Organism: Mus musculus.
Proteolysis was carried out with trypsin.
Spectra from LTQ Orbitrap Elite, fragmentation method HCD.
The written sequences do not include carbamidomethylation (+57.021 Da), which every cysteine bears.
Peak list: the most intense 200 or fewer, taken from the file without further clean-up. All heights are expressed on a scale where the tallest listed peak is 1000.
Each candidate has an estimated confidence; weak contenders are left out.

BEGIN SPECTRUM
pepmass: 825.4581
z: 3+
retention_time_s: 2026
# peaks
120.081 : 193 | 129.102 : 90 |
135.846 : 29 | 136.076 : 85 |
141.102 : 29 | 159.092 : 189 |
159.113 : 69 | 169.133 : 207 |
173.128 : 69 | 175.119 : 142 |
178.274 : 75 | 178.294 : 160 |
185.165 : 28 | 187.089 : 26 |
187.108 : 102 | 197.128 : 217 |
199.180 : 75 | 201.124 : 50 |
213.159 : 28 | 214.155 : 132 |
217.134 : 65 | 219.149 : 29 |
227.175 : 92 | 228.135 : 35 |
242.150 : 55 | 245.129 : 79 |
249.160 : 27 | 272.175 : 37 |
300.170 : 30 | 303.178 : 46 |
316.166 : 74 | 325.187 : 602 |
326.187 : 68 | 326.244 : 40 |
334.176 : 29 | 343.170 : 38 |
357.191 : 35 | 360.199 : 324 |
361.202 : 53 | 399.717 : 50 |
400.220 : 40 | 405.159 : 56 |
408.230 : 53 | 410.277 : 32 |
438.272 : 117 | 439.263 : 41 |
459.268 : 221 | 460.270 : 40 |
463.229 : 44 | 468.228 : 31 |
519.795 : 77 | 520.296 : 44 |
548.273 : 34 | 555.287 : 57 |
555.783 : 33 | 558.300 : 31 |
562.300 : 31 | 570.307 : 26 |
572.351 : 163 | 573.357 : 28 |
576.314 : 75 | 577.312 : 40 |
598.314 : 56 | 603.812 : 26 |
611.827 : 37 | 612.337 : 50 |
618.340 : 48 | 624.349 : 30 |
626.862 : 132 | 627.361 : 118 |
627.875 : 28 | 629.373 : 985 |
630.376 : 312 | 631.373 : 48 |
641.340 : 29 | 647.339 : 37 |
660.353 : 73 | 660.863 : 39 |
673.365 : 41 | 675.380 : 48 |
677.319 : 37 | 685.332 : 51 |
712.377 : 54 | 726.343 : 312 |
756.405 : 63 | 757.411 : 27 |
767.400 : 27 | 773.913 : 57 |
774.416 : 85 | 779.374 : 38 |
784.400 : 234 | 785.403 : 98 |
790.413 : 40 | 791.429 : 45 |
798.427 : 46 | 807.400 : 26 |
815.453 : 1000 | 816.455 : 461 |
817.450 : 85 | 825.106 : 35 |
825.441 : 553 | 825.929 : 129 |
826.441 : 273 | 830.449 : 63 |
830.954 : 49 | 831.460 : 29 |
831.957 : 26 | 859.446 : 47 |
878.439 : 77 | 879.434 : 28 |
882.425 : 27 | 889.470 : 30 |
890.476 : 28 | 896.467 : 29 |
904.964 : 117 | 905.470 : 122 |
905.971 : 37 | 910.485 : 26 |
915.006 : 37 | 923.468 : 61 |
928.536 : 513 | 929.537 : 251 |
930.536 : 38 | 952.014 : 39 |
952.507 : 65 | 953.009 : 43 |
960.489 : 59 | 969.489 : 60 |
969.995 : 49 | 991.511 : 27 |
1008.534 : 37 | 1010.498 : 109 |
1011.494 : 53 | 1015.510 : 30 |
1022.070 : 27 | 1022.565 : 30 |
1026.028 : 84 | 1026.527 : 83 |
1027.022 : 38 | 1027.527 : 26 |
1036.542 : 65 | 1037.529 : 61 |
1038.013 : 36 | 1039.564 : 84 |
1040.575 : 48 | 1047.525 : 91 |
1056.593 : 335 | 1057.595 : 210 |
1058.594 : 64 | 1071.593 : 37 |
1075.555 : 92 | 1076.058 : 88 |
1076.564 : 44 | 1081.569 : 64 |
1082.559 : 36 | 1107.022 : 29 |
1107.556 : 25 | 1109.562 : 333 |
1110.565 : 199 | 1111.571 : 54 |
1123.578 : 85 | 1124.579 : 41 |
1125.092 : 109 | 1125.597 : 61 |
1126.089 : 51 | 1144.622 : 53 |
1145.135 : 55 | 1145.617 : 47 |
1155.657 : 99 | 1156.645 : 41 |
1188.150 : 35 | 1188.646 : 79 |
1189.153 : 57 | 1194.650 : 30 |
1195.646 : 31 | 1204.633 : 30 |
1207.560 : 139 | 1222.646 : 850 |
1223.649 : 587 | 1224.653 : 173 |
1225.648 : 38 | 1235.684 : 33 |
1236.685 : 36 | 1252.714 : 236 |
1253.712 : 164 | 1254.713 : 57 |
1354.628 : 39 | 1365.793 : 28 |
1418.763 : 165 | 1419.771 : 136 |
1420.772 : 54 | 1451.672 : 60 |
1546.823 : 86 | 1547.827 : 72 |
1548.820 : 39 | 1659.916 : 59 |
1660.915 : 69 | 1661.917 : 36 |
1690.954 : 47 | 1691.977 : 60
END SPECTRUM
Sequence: VSFVDVHPEVIPVQLWGLVGQR
Confidence: 99%
PTMs: none
Formula: C116H180N30O30
Precursor error: +1.7 ppm
Matched intensity: 67%
Bond coverage: 19 of 21
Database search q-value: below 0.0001
Organism: Mus musculus
Ion assignments: 120.081 [F immonium]; 159.092 [W immonium]; 159.113 [a2]; 169.133 [internal-PV-CO]; 175.119 [y1]; 185.165 [internal-VI-CO]; 187.108 [b2]; 197.128 [internal-PV]; 213.159 [internal-VI]; 214.155 [internal-QL-CO]; 228.135 [internal-VQ]; 242.150 [internal-QL]; 272.175 [internal-LW-CO]; 300.170 [internal-LW]; 303.178 [y2]; 316.166 [b3-H2O]; 325.187 [internal-PVQ]; 334.176 [b3]; 343.170 [y3-NH3]; 357.191 [internal-LWG]; 360.199 [y3]; 361.202 [y3 isotope]; 399.717 [y7-NH3++]; 400.220 [y7-NH3++ isotope]; 408.230 [y7++]; 438.272 [internal-IPVQ]; 459.268 [y4]; 460.270 [y4 isotope]; 463.229 [internal-VHPE]; 548.273 [b5]; 555.287 [b10++]; 555.783 [b10++ isotope]; 572.351 [y5]; 573.357 [y5 isotope]; 611.827 [b11++]; 624.349 [internal-PVQLW]; 626.862 [y11++]; 627.361 [y11++ isotope]; 629.373 [y6]; 630.376 [y6 isotope]; 647.339 [b6]; 660.353 [b12++]; 756.405 [a7]; 757.411 [a7 isotope]; 773.913 [b14++]; 774.416 [b14++ isotope]; 784.400 [b7]; 785.403 [b7 isotope]; 798.427 [y7-NH3]; 815.453 [y7]; 816.455 [y7 isotope]; 928.536 [y8]; 929.537 [y8 isotope]; 930.536 [y8 2nd isotope]; 952.014 [b17++]; 1010.498 [b9]; 1011.494 [b9 isotope]; 1039.564 [y9-NH3]; 1040.575 [y9-NH3 isotope]; 1056.593 [y9]; 1057.595 [y9 isotope]; 1058.594 [y9 2nd isotope]; 1081.569 [a10]; 1109.562 [b10]; 1110.565 [b10 isotope]; 1111.571 [b10 2nd isotope]; 1144.622 [y20++]; 1155.657 [y10]; 1188.150 [y21++]; 1188.646 [y21++ isotope]; 1189.153 [y21++ 2nd isotope]; 1194.650 [a11]; 1195.646 [a11 isotope]; 1204.633 [b11-H2O]; 1222.646 [b11]; 1223.649 [b11 isotope]; 1224.653 [b11 2nd isotope]; 1225.648 [b11 3rd isotope]; 1235.684 [y11-NH3]; 1236.685 [y11-NH3 isotope]; 1252.714 [y11]; 1253.712 [y11 isotope]; 1254.713 [y11 2nd isotope]; 1365.793 [y12]; 1418.763 [b13]; 1419.771 [b13 isotope]; 1420.772 [b13 2nd isotope]; 1546.823 [b14]; 1547.827 [b14 isotope]; 1548.820 [b14 2nd isotope]; 1659.916 [b15]; 1660.915 [b15 isotope]; 1661.917 [b15 2nd isotope]; 1690.954 [y15]